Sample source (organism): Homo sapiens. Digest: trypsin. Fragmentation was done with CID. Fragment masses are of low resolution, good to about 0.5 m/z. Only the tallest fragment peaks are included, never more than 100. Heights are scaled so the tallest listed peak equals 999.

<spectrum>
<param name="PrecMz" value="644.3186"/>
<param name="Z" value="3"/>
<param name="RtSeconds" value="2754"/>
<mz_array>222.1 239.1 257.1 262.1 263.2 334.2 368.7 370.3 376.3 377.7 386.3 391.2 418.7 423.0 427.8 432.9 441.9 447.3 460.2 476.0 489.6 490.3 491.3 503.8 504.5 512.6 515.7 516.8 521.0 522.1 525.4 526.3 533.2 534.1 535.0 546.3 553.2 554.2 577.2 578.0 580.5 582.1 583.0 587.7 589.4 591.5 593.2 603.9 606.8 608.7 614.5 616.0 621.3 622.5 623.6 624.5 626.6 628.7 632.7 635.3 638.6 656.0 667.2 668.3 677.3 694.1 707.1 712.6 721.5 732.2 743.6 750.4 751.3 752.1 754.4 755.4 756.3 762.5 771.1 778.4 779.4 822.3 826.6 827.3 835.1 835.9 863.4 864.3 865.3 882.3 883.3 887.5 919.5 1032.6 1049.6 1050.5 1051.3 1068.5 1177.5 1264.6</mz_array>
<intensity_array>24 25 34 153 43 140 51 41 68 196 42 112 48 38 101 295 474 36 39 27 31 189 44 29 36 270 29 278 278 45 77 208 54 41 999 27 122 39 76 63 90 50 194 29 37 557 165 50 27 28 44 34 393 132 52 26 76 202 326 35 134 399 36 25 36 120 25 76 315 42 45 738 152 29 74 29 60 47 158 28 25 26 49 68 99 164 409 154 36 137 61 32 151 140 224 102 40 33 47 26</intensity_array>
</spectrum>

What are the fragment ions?
535.0 → b6++
750.4 → y6+
591.5 → b7++
441.9 → b5++
863.4 → y7+
656.0 → b8++
621.3 → y5+
632.7 → y10++
721.5 → b9++
1049.6 → y8+
377.7 → b4++
490.3 → y4+
771.1 → b10++
864.3 → y7+ isotope
262.1 → y2+
751.3 → y6+ isotope
334.2 → b3++
638.6 → p-H2O+++
553.2 → b2+
391.2 → y3+
580.5 → y9-H2O++
754.4 → b4+
1177.5 → y9+
491.3 → y4+ isotope
554.2 → b2+ isotope
589.4 → y9++
1068.5 → b6+
755.4 → b4+ isotope
1264.6 → y10+

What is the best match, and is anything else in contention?
(+229.16)-WHNSQWLEMVESR, probability 0.99

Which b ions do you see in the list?
b2, b3, b4, b5, b6, b7, b8, b9 and b10.

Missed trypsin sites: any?
No, none.

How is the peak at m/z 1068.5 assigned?
m/z 1068.5 represents b6+, namely the first 6 residues (WHNSQW), charge 1+.